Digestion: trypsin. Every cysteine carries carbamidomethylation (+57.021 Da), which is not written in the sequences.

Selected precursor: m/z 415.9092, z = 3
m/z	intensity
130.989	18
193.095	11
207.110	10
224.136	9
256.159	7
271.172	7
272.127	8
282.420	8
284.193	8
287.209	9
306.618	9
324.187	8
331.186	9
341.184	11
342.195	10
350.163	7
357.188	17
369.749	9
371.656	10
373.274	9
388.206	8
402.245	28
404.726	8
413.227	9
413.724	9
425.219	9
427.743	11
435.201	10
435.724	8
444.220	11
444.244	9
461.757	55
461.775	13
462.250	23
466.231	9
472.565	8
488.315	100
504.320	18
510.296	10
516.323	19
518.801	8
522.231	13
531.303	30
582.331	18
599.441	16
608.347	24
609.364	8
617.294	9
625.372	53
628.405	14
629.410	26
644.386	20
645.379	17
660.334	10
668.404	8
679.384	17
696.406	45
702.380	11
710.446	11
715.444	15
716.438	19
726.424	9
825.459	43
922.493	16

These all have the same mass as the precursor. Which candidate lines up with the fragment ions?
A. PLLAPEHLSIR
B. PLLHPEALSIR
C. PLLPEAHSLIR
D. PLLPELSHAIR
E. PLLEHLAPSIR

The answer is PLLPEAHSLIR, option C.

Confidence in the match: 0.99
Interpreted peaks: {"488.32": "y4", "625.37": "y5", "696.41": "y6", "825.46": "y7", "413.23": "y7^2", "922.49": "y8", "461.76": "y8^2", "271.17": "y2-NH3", "608.35": "y5-NH3", "679.38": "y6-NH3"}